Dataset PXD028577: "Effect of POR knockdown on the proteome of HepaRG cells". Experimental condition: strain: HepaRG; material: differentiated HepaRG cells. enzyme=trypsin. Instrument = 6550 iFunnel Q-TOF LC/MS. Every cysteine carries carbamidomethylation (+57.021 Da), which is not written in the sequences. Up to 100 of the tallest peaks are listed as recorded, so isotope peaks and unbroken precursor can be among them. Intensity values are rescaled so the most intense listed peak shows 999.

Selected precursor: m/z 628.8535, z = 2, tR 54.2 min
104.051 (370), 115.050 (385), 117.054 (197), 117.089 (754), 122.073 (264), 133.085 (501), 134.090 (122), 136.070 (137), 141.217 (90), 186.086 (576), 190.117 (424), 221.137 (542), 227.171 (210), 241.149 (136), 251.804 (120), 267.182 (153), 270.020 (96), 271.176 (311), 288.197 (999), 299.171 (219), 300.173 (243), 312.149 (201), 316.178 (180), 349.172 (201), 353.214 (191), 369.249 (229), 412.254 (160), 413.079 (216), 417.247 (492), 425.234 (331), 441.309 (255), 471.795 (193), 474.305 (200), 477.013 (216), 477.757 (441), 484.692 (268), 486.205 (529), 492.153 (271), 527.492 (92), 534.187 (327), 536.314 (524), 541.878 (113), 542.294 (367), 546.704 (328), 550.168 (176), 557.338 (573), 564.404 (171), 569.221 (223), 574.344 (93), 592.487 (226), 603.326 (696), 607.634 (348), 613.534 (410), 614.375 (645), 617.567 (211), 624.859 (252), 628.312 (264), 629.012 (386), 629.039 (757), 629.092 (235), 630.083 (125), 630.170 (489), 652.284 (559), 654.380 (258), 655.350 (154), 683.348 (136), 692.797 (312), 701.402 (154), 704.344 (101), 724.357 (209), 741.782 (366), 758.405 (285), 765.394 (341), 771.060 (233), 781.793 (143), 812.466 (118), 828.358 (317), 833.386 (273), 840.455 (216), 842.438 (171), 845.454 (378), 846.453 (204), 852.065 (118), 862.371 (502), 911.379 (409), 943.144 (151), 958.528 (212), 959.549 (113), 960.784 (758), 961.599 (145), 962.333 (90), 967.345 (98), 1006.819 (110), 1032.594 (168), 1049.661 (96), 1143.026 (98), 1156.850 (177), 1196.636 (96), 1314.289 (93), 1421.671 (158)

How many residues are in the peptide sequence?
Its length is 10 residues.

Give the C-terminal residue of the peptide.
Arginine (R)

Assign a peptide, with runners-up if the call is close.
(+43.01)-AALLELWELR
P(correct): 85%
Lower-ranked matches: none found

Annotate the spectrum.
b1 115.050; b2 186.086; a3 271.176; y2 288.197; b3 299.171; b4 412.254; y3 417.247; y8++ 536.314; internal LELW 542.294; y4 603.326; b6 654.380; a7 812.466; b7 840.455; y6 845.454; y6 M+1 846.453; y7 958.528

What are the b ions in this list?
b1, b2, b3, b4, b6 and b7.

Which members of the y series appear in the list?
y2, y3, y4, y6, y7 and y8.